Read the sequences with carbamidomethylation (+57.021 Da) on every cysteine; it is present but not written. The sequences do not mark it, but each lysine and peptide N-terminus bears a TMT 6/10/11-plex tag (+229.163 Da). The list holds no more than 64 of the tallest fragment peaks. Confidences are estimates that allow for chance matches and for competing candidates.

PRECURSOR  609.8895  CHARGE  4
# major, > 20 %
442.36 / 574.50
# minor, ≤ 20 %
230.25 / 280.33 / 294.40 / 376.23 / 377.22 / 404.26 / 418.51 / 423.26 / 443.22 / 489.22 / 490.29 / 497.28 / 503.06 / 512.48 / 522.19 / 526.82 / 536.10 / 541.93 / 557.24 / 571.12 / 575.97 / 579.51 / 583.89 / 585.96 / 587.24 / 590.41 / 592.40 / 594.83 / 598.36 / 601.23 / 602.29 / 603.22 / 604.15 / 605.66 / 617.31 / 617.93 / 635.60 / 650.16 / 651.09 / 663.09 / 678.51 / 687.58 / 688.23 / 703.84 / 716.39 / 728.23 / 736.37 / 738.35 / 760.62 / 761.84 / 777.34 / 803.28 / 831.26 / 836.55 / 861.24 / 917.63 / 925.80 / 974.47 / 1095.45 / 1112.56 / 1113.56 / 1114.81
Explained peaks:
376.23,y1 +K
489.22,y2 +I
603.22,y3 +N
716.39,y4 +L
1112.56,y8
587.24,b1 +K
442.36,b6+++
574.50,b10+++
974.47,b12++ +LN
650.16,b12+++
377.22,y1 isotope
490.29,y2 isotope
604.15,y3 isotope
1113.56,y8 isotope
Peptide call: KPPAKDPLADLNIK
Chance of being right: 99%
Formula: C101[13C]16H198N22[15N]4O28; Cleavages seen: 6 of 13; Protein: Clathrin coat assembly protein AP180 (Snap91, Q61548); Position in protein: 885-898; Taxon: Mus musculus; Order taken from the database: P2-D6, P7-D10

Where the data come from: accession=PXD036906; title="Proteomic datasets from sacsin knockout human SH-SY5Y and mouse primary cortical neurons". Sample: Mus musculus. The digest was prepared with trypsin. Fragment ions were generated by CID. Low-resolution MS/MS; allow 0.5 m/z on fragment masses.